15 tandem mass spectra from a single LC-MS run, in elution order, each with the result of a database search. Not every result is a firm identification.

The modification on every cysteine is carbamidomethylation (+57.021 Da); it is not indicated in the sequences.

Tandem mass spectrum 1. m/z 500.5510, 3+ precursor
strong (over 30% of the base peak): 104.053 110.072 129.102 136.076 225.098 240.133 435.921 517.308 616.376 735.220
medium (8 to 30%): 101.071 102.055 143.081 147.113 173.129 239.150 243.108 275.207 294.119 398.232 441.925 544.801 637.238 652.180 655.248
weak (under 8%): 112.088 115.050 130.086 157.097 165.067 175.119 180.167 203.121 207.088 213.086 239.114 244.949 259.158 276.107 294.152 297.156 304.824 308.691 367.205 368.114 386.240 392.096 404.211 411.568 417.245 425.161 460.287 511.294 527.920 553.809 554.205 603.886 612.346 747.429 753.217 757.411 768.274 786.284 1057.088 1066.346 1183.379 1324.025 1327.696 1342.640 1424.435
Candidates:
#1 SHS(+79.97)METMVGGQKK, probability 95%
#2 S(+79.97)HSMETMVGGQKK, probability 5%
Taxon: Homo sapiens
Ions assigned, taking the likeliest candidate:
imm(Q) 101.07
imm(E) 102.06
imm(M) 104.05
imm(H) 110.07
GG internal 115.05
y1-H2O 129.10
y1-NH3 130.09
y1 147.11
VG internal 157.10
b2-H2O 207.09
b4-H3PO4 2+ 213.09
b2 225.10
GGQ internal 243.11
y5 2+ 259.16
y2 275.21
b3-H3PO4 294.12
y6 2+ 308.69
b6-H2O 2+ 368.11
y3-NH3 386.24
b3 392.10
b4-H3PO4 425.16
y4 460.29
y5 517.31
b5-H3PO4 554.21
y6 616.38
b5 652.18
b6-H3PO4 655.25
b6-H2O 735.22
b7-H3PO4 786.28

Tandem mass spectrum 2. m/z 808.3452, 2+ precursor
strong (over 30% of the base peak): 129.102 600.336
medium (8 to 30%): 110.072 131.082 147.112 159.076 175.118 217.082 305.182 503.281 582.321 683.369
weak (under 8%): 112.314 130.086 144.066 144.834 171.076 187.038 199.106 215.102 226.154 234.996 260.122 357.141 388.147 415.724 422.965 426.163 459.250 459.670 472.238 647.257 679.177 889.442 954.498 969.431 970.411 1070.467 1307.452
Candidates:
#1 SATDGNTSTT(+79.97)PPTSAK, probability 85%
#2 SATDGNTS(+79.97)TTPPTSAK, probability 10%
Taxon: Homo sapiens
Ions assigned, taking the likeliest candidate:
y1-H2O 129.10
y1-NH3 130.09
a2 131.08
y1 147.11
b2 159.08
PT internal 199.11
TD internal 217.08
b3 260.12
y3 305.18
b4-H2O 357.14
TDGN internal 388.15
y5 503.28
y6-H2O 582.32
y6 600.34
b7 647.26
y7-H3PO4 683.37
y9 969.43
y10 1070.47

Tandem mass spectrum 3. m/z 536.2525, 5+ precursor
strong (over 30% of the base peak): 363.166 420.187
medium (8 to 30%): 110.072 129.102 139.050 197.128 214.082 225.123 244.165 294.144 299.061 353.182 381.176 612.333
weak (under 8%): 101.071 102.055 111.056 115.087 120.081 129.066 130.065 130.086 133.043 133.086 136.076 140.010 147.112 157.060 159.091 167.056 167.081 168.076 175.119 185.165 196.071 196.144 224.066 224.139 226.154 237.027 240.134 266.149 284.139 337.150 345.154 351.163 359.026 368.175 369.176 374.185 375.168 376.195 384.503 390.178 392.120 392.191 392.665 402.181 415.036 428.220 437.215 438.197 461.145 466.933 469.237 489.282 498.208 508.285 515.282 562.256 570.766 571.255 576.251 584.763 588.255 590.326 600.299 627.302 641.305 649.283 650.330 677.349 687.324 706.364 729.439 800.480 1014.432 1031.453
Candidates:
#1 KQDEYHMVHLVCTSRT(+79.97)PPSSPK, probability 50%
#2 KQDEYHMVHLVCTS(+79.97)RTPPSSPK, probability 25%
#3 KQDEYHMVHLVCT(+79.97)SRTPPSSPK, probability 15%
Taxon: Homo sapiens
Ions assigned, taking the likeliest candidate:
imm(Q) 101.07
imm(E) 102.06
imm(H) 110.07
b2-H2O 2+ 120.08
y1-H2O 129.10
y1-NH3 130.09
imm(C(cam)) 133.04
imm(Y) 136.08
y1 147.11
y2-H2O 226.15
b2-NH3 240.13
y2 244.17
b9 3+ 390.18
b6-NH3 2+ 392.67
y5 515.28
b9-NH3 2+ 576.25
b9 2+ 584.76
y11-H3PO4 2+ 600.30
y6 612.33
b10 2+ 641.31
y11 2+ 649.28
y13-H3PO4 2+ 706.36
b8-NH3 1014.43
b8 1031.45

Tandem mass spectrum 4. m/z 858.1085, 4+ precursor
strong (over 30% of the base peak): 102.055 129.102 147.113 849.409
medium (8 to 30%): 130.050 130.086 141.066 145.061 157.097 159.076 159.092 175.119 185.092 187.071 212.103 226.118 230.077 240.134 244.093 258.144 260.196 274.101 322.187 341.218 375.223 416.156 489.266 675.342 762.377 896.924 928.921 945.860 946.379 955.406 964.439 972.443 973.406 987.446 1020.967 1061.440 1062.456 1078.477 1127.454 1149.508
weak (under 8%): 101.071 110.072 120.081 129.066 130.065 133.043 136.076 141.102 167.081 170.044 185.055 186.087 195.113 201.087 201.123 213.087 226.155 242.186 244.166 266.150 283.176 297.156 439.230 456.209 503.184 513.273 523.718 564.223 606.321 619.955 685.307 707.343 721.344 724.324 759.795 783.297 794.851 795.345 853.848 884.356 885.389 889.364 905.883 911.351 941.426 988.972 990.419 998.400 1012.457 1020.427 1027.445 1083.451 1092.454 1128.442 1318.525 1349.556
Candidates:
#1 KES(+79.97)ETQCQTENKYDSVSGEANDSSWNDIK, probability 80%
#2 KESET(+79.97)QCQTENKYDSVSGEANDSSWNDIK, probability 15%
Taxon: Homo sapiens
Ions assigned, taking the likeliest candidate:
imm(Q) 101.07
imm(E) 102.06
y1-H2O 129.10
y1-NH3 130.09
imm(C(cam)) 133.04
imm(Y) 136.08
y1 147.11
imm(W) 159.09
b2-H2O 240.13
y2-H2O 242.19
b2 258.14
y2 260.20
SGE internal 274.10
y3 375.22
WND internal 416.16
b4-H3PO4 456.21
y4 489.27
SWND internal 503.18
y5 675.34
b6-H3PO4 685.31
y6 762.38
b6 783.30
y7 849.41
b15-H3PO4 2+ 905.88
b14 2+ 911.35
b15-H2O 2+ 945.86
b16-H3PO4 2+ 955.41
y8 964.44
b8-H3PO4 973.41
b18-H3PO4 2+ 1027.45
y9 1078.48
y10 1149.51

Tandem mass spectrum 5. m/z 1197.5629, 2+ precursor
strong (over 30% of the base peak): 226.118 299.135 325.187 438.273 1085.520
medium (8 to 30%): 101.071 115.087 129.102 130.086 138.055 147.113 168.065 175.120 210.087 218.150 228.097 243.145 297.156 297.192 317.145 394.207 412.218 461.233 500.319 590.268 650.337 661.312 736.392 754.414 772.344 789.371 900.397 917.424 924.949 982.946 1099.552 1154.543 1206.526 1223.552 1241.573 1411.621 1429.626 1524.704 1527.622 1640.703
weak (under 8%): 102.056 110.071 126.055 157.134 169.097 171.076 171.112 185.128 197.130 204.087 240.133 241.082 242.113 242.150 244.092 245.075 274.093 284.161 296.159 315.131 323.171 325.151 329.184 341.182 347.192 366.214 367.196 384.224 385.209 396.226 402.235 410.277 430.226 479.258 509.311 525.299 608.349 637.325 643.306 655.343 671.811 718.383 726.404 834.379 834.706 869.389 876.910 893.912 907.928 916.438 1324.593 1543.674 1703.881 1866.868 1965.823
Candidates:
#1 LGSTAPQVLSTSS(+79.97)PAQQAENEAK, probability 85%
#2 LGSTAPQVLSTS(+79.97)SPAQQAENEAK, probability 10%
Taxon: Homo sapiens
Ions assigned, taking the likeliest candidate:
imm(Q) 101.07
imm(E) 102.06
y1-H2O 129.10
y1-NH3 130.09
y1 147.11
b2 171.11
y2 218.15
b3-H2O 240.13
APQ internal 297.16
AEN internal 315.13
GSTA internal 317.15
PQV internal 325.19
y3-H2O 329.18
b4-H2O 341.18
y3 347.19
a5 402.24
b5-H2O 412.22
b5 430.23
PQVL internal 438.27
y4 461.23
PQVLS internal 525.30
y5 590.27
b7-H2O 637.33
y6-H2O 643.31
b7 655.34
y6 661.31
y13-H3PO4 2+ 671.81
b8-H2O 736.39
b8 754.41
y7-NH3 772.34
y7 789.37
y8-NH3 900.40
y8 917.42
y18 2+ 982.95
y10 1085.52
y11-H3PO4 1154.54
y12-H3PO4 1241.57
y14 1527.62
y15 1640.70

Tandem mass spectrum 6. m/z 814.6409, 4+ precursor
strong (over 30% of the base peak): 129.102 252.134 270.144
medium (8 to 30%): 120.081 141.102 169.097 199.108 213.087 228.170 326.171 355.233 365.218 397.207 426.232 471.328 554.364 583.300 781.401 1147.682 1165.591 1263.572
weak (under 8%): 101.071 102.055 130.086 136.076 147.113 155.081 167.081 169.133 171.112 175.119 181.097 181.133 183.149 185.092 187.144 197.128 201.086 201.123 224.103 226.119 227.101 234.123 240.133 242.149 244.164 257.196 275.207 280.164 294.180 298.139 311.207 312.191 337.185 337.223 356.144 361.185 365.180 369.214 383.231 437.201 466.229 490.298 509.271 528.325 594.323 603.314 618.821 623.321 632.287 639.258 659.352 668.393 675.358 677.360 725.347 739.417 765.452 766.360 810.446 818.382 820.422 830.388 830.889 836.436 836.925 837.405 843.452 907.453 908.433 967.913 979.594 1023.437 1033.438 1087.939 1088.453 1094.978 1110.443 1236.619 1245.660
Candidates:
#1 VKPPPS(+79.97)PTTEGPSLQPDLAPEEAAGT(+79.97)QRPK, probability 65%
#2 VKPPPSPTTEGPS(+79.97)LQPDLAPEEAAGT(+79.97)QRPK, probability 10%
#3 VKPPPSPTT(+79.97)EGPSLQPDLAPEEAAGT(+79.97)QRPK, probability 10%
#4 VKPPPSPT(+79.97)TEGPSLQPDLAPEEAAGT(+79.97)QRPK, probability 5%
Taxon: Homo sapiens
Ions assigned, taking the likeliest candidate:
imm(Q) 101.07
imm(E) 102.06
y1-H2O 129.10
y1-NH3 130.09
y1 147.11
b2 228.17
y2 244.16
y4 528.33
y11-H3PO4 2+ 583.30
y12-H3PO4 2+ 618.82
y11 2+ 632.29
y13-H3PO4 2+ 675.36
y7-H3PO4 739.42
y6 766.36
y15-H3PO4 2+ 781.40
y15 2+ 830.39
y15 2+ isotope 830.89
y8 908.43
y11-H3PO4 1165.59
y11 1263.57

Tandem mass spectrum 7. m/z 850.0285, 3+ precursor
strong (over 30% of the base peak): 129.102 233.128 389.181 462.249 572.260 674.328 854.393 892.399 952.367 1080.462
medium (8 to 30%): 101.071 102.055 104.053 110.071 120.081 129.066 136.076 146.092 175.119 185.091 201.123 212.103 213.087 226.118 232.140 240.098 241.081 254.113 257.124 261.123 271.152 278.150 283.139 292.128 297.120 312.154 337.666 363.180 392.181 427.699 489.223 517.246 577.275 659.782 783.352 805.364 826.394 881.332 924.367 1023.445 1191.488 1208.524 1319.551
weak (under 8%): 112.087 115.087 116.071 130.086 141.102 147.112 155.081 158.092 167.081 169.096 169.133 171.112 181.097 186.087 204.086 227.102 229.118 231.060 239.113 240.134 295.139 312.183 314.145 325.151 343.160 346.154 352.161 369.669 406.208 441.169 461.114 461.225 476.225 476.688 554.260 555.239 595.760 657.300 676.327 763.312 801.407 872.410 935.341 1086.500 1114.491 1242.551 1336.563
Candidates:
#1 RNSMT(+79.97)PNAPYQQGMSMPDVMGR, probability 98%
Taxon: Homo sapiens
Ions assigned:
imm(Q) 101.07
imm(M) 104.05
imm(R-NH3) 112.09
imm(Y) 136.08
AP-CO internal 141.10
y1-NH3 158.09
AP internal 169.10
y1 175.12
PD-CO internal 185.09
NA internal 186.09
PN internal 212.10
PD internal 213.09
y2 232.14
PY-CO internal 233.13
QQ internal 257.12
PY internal 261.12
b2 271.15
PNA internal 283.14
YQ internal 292.13
PDV internal 312.15
QQG internal 314.15
y6 2+ 337.67
y3-NH3 346.15
y3 363.18
PYQ internal 389.18
b7-H3PO4 2+ 392.18
b8-H3PO4 2+ 427.70
b7 2+ 441.17
a4 461.23
y4 462.25
b9-H3PO4 2+ 476.23
b8 2+ 476.69
b4 489.22
b5-H3PO4 572.26
y5 577.28
y11-H2O 2+ 595.76
y6-NH3 657.30
y12-H2O 2+ 659.78
y6 674.33
b13 2+ 763.31
b7-H3PO4 783.35
y7 805.36
b8-H3PO4 854.39
b7 881.33
y8 892.40
b8-NH3 935.34
b8 952.37
y9 1023.45
y10 1080.46
y11-NH3 1191.49
y11 1208.52
y12-NH3 1319.55

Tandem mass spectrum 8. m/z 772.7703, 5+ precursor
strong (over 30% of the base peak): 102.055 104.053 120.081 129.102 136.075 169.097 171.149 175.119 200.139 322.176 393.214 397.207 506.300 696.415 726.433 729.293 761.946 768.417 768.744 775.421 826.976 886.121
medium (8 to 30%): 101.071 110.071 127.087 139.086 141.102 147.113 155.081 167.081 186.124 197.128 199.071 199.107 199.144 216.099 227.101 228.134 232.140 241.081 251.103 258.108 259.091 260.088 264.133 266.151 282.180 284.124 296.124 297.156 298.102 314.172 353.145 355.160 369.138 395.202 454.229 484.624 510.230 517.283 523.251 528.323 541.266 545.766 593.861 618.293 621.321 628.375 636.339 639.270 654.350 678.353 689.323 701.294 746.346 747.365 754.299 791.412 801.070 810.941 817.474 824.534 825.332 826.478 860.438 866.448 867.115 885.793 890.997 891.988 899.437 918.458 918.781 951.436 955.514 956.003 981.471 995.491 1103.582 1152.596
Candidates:
#1 (-17.03)-QLPALDGSLMGPES(+79.97)PPAQEEEAPVS(+79.97)PHKKPAPQKR, probability 60%
#2 (-17.03)-QLPALDGS(+79.97)LMGPESPPAQEEEAPVS(+79.97)PHKKPAPQKR, probability 40%
Taxon: Homo sapiens
Ions assigned, taking the likeliest candidate:
imm(Q) 101.07
imm(E) 102.06
imm(M) 104.05
imm(H) 110.07
y1 175.12
a2 197.13
DGS internal 260.09
PPA internal 266.15
LPA internal 282.18
GPE internal 284.12
PAQ internal 297.16
b3 322.18
b4 393.21
PALD internal 397.21
PALDG internal 454.23
b5 506.30
y13 3+ 517.28
PPAQE internal 523.25
y4 528.32
y10 2+ 593.86
b6 621.32
y11-H3PO4 2+ 628.38
y6 696.42
y13-H3PO4 2+ 726.43
b8-H2O 747.37
y14-H3PO4 2+ 761.95
y13 2+ 775.42
y21 3+ 801.07
y14 2+ 810.94
y15-H3PO4 2+ 826.48
y15-H3PO4 2+ isotope 826.98
y15-H2O 2+ 866.45
y16-H3PO4 2+ 891.00
y17-H3PO4 2+ 955.51
y17-H2O 2+ 995.49
y20-H3PO4 2+ 1103.58

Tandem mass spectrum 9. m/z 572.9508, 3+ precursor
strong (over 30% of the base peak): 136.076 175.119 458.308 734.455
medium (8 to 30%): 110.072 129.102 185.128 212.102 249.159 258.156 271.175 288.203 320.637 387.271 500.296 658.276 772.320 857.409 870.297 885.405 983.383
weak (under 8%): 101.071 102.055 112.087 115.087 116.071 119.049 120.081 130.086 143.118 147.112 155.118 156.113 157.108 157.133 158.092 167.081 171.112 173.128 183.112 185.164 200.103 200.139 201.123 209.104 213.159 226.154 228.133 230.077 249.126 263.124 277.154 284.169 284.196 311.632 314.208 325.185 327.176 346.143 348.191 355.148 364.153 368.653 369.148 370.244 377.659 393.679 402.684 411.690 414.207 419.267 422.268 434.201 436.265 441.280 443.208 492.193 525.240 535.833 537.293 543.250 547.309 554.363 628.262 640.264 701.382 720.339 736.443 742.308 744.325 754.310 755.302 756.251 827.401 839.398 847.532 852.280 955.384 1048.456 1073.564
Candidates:
#1 RTS(+79.97)SEDNLYLAVLR, probability 55%
#2 RTSS(+79.97)EDNLYLAVLR, probability 35%
Taxon: Homo sapiens
Ions assigned, taking the likeliest candidate:
imm(E) 102.06
imm(R-NH3) 112.09
imm(Y) 136.08
AV-CO internal 143.12
y1-H2O 157.11
LA-CO internal 157.13
y1-NH3 158.09
AV internal 171.11
y1 175.12
LA internal 185.13
VL-CO internal 185.16
NL-CO internal 200.14
VL internal 213.16
NL internal 228.13
DN internal 230.08
LY-CO internal 249.16
b2 258.16
y2-NH3 271.18
LY internal 277.15
LAV internal 284.20
y2 288.20
b3-H3PO4 327.18
YLA internal 348.19
y3-NH3 370.24
y3 387.27
b4-H3PO4 414.21
y4-NH3 441.28
b8-H3PO4 2+ 443.21
y4 458.31
b8 2+ 492.19
b5-H3PO4 543.25
y5-NH3 554.36
b6-H3PO4 658.28
y6 734.46
b6 756.25
b7-H3PO4 772.32
y7 847.53
b7-H2O 852.28
b7 870.30
b8-H3PO4 885.41
a8 955.38
b8 983.38
b9-H3PO4 1048.46

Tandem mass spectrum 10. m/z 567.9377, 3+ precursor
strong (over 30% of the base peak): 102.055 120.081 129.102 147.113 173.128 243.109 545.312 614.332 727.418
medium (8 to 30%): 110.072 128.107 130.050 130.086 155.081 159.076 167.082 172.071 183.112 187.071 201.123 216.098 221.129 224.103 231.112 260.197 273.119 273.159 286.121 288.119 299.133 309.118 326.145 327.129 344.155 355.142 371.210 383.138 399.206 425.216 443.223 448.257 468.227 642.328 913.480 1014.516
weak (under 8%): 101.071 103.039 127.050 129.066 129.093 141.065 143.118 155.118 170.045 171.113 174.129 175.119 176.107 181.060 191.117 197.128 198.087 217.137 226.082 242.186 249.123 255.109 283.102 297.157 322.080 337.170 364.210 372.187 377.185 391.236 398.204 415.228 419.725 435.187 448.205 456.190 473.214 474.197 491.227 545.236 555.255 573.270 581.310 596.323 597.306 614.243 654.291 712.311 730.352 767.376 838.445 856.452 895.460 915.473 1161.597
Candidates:
#1 VTNGAFTGEIS(+79.97)PGMIK, probability 99%
Taxon: Homo sapiens
Ions assigned:
GA-CO internal 101.07
imm(E) 102.06
imm(F) 120.08
GA internal 129.07
y1-H2O 129.10
y1-NH3 130.09
TG-H2O internal 141.07
y1 147.11
PG internal 155.08
TG internal 159.08
NG internal 172.07
a2 173.13
a2 isotope 174.13
b2-H2O 183.11
GE internal 187.07
TN-H2O internal 198.09
b2 201.12
TN internal 216.10
FT-CO internal 221.13
FT-H2O internal 231.11
y2-H2O 242.19
NGA internal 243.11
FT internal 249.12
TNG-H2O internal 255.11
y2 260.20
TNG internal 273.12
y5 2+ 273.16
PGM internal 286.12
TGE internal 288.12
b3-H2O 297.16
S(+79.97)PG internal 322.08
TNGA internal 344.16
y7-H3PO4 2+ 364.21
b4 372.19
y3 391.24
PGMI internal 399.21
a5 415.23
b5-H2O 425.22
FTGE internal 435.19
b5 443.22
y4 448.26
y5 545.31
b6-NH3 573.27
y6-H3PO4 614.33
y6 712.31
y7-H3PO4 727.42
b8-H2O 730.35
y8-H3PO4 856.45
y9-H3PO4 913.48
y11-H3PO4 1161.60

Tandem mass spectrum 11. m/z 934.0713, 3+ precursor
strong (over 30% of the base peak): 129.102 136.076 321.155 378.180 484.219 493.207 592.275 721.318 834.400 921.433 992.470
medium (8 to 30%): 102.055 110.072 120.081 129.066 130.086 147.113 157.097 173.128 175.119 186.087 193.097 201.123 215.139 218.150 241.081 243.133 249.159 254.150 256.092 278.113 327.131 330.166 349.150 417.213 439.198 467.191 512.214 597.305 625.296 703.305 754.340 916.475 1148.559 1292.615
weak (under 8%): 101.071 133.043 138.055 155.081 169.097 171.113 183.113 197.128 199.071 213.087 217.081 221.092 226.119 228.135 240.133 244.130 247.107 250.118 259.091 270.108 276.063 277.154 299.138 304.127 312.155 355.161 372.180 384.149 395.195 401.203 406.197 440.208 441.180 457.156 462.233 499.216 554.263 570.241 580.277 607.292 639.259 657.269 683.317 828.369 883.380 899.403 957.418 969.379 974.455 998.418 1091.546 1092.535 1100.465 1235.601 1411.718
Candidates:
#1 AGGYYLEEDTLS(+79.97)EGSGVASLEVDCAK, probability 70%
#2 AGGYYLEEDT(+79.97)LSEGSGVASLEVDCAK, probability 25%
Taxon: Homo sapiens
Ions assigned, taking the likeliest candidate:
a2 101.07
imm(E) 102.06
b2 129.07
y1-H2O 129.10
y1-NH3 130.09
imm(C(cam)) 133.04
imm(Y) 136.08
y1 147.11
GV internal 157.10
VA internal 171.11
b3 186.09
GY-CO internal 193.10
TL-H2O internal 197.13
DT-H2O internal 199.07
y2-NH3 201.12
TL internal 215.14
DT internal 217.08
y2 218.15
GY internal 221.09
SGV-H2O internal 226.12
GVA internal 228.14
EE-H2O internal 241.08
LE internal 243.13
SGV internal 244.13
y4 2+ 247.11
YL-CO internal 249.16
EE internal 259.09
DC internal 276.06
YL internal 277.15
GGY internal 278.11
YY-CO internal 299.14
DTL-H2O internal 312.16
a4 321.16
YY internal 327.13
DTL internal 330.17
b4 349.15
y3 378.18
ASLE internal 401.20
YLE internal 406.20
a5 484.22
y4 493.21
b5 512.21
y5 592.28
a6 597.31
b6-H2O 607.29
b6 625.30
y6-H2O 703.31
y6 721.32
b7 754.34
y7 834.40
b8 883.38
y8 921.43
y9-H2O 974.46
y9 992.47
b9 998.42
y10 1091.55
y11 1148.56
y12 1235.60
y13 1292.62

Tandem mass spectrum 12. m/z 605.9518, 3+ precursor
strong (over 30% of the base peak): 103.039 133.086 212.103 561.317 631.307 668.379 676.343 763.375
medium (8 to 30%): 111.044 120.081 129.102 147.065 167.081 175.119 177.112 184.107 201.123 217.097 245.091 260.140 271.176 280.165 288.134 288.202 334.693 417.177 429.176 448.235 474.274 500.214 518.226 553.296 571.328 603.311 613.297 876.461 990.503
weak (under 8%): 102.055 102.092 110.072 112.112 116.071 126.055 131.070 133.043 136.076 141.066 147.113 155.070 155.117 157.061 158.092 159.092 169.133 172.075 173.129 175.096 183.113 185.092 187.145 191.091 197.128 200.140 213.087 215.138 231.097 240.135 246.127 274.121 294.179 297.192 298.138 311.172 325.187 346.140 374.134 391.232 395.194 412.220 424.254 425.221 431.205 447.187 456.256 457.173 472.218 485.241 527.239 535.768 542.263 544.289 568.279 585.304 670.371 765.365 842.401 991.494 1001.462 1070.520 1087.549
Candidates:
#1 ASFET(+79.97)LPNISDLCLR, probability 60%
#2 AS(+79.97)FETLPNISDLCLR, probability 40%
Taxon: Homo sapiens
Ions assigned, taking the likeliest candidate:
imm(E) 102.06
imm(F) 120.08
imm(C(cam)) 133.04
b2-H2O 141.07
y1-NH3 158.09
y1 175.12
y2-NH3 271.18
b3-H2O 288.13
y2 288.20
LPN internal 325.19
PNIS internal 412.22
b4-H2O 417.18
y3-NH3 431.21
y3 448.24
b5-H3PO4 518.23
y9-NH3 2+ 535.77
y4 561.32
b6-H3PO4 631.31
y5 676.34
y6 763.38
b8-H3PO4 842.40
y7 876.46
y8 990.50
y9-NH3 1070.52
y9 1087.55

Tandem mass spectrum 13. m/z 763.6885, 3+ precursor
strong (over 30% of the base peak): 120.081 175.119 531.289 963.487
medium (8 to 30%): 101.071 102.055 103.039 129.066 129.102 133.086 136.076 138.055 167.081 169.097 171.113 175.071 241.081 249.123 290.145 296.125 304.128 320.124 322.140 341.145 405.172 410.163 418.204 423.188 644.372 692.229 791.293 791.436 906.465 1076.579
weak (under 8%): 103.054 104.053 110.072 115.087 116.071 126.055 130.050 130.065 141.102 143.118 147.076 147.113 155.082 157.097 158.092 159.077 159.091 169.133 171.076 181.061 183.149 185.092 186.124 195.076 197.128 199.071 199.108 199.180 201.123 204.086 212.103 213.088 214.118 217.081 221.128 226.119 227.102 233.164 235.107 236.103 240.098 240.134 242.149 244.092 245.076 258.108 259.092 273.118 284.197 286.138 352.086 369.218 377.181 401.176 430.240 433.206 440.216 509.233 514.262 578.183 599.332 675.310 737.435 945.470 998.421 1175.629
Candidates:
#1 SSFTPSS(+79.97)PENVIGDFLLQDR, probability 80%
#2 SSFTPS(+79.97)SPENVIGDFLLQDR, probability 20%
Taxon: Homo sapiens
Ions assigned, taking the likeliest candidate:
imm(Q) 101.07
imm(E) 102.06
imm(F) 120.08
IG-CO internal 143.12
a2 147.08
PS-CO internal 157.10
y1-NH3 158.09
PS-H2O internal 167.08
IG internal 171.11
b2 175.07
y1 175.12
PS internal 185.09
NV-CO internal 186.12
TP internal 199.11
NV internal 214.12
FT-CO internal 221.13
PE internal 227.10
SF internal 235.11
LQ internal 242.15
EN internal 244.09
FT internal 249.12
y2-NH3 273.12
TPS internal 286.14
y2 290.15
b3-H2O 304.13
GDF internal 320.12
b3 322.14
PEN internal 341.15
y3-NH3 401.18
b4-H2O 405.17
y3 418.20
b4 423.19
SFTP internal 433.21
PENV internal 440.22
y4-NH3 514.26
y4 531.29
PSS(+79.97)PE internal 578.18
y5 644.37
PSS(+79.97)PEN internal 692.23
y6 791.44
y7 906.47
y8-H2O 945.47
y8 963.49
y9 1076.58

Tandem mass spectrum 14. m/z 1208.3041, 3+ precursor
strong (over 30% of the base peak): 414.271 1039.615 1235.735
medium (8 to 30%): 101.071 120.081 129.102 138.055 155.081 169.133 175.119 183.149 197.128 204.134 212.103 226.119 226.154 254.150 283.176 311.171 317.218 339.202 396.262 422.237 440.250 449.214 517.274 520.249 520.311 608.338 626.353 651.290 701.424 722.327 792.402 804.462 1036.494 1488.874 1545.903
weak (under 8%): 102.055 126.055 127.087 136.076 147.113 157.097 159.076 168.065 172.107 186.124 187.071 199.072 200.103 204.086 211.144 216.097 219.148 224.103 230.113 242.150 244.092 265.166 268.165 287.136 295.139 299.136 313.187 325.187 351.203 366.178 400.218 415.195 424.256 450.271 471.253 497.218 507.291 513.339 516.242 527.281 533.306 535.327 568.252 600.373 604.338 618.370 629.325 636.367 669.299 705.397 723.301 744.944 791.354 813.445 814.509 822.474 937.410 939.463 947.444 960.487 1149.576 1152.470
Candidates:
#1 ATSGPAAMAS(+79.97)QVLTQSAQLALGPGVPVPQLTSVPLGK, probability 50%
#2 ATS(+79.97)GPAAMASQVLTQSAQLALGPGVPVPQLTSVPLGK, probability 15%
#3 AT(+79.97)SGPAAMASQVLTQSAQLALGPGVPVPQLTSVPLGK, probability 15%
Taxon: Homo sapiens
Ions assigned, taking the likeliest candidate:
imm(Q) 101.07
y1-H2O 129.10
y1 147.11
b2-H2O 155.08
y2-H2O 186.12
y2 204.13
GPG internal 212.10
GPA internal 226.12
ALG internal 242.15
PGV internal 254.15
LGP internal 268.17
QSA internal 287.14
b4-H2O 299.14
GPGV internal 311.17
AQL internal 313.19
y3 317.22
VPQ internal 325.19
PQL internal 339.20
PGVP internal 351.20
y4-H2O 396.26
SAQL internal 400.22
y4 414.27
QSAQ internal 415.20
PVPQ internal 422.24
PQLT internal 440.25
PGVPV internal 450.27
y5 513.34
y10 2+ 520.31
PQLTS internal 527.28
PVPQL internal 535.33
y6 600.37
y12 2+ 618.37
PQLTSV internal 626.35
PVPQLT internal 636.37
b8-H2O 669.30
y7 701.42
y15 2+ 744.94
y8 814.51
y10 1039.62
b12 1152.47
y12 1235.74
y15 1488.87
y16 1545.90

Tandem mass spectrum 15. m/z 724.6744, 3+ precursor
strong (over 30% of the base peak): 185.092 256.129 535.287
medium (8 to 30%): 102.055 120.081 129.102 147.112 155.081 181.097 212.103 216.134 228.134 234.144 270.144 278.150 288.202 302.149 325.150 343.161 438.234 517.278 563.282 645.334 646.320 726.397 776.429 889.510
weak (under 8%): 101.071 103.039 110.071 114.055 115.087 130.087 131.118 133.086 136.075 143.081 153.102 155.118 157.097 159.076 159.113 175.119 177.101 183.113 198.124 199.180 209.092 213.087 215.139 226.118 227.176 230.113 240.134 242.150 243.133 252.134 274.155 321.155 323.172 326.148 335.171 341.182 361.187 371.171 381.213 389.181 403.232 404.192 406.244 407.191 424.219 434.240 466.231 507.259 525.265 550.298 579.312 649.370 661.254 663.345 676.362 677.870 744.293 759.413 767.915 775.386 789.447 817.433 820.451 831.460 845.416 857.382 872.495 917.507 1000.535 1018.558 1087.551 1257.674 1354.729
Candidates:
#1 (+42.01)-AAASVT(+79.97)PPGS(+79.97)LELLQPGFSK, probability 98%
Taxon: Homo sapiens
Ions assigned:
imm(Q) 101.07
imm(E) 102.06
b1 114.06
AA-CO internal 115.09
imm(F) 120.08
y1-H2O 129.10
y1-NH3 130.09
AA internal 143.08
y1 147.11
PG internal 155.08
a2 157.10
AS internal 159.08
b2 185.09
QP-CO internal 198.12
LL-CO internal 199.18
AAS-H2O internal 212.10
LE-CO internal 215.14
y2-H2O 216.13
QP internal 226.12
LL internal 227.18
a3 228.13
AAS internal 230.11
y2 234.14
LQ internal 242.15
LE internal 243.13
PPG internal 252.13
b3 256.13
PGF internal 302.15
y6-H2O 2+ 323.17
b4-H2O 325.15
b4 343.16
y3 381.21
PGFS internal 389.18
b5-H2O 424.22
y4 438.23
y5-H2O 517.28
b6-H3PO4 525.27
y5 535.29
y6-H2O 645.33
y6-NH3 646.32
PPGS(+79.97)LE internal 661.25
y6 663.35
y13-H3PO4 2+ 677.87
y14-H3PO4 2+ 726.40
y14 2+ 775.39
y7 776.43
y15-NH3 2+ 857.38
y8 889.51
y9 1018.56
y12-H3PO4 1257.67
y13-H3PO4 1354.73

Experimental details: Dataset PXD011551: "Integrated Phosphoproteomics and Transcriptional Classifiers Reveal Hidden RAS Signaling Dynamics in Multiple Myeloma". Sample: Homo sapiens. Phosphoproteomics of human multiple myeloma cell lines to study RAS-related signaling. Here two lines, MM.1S and AMO-1, are profiled in three biological replicates each, label-free. Digest: trypsin. MS/MS on Q Exactive Plus, fragmentation by HCD.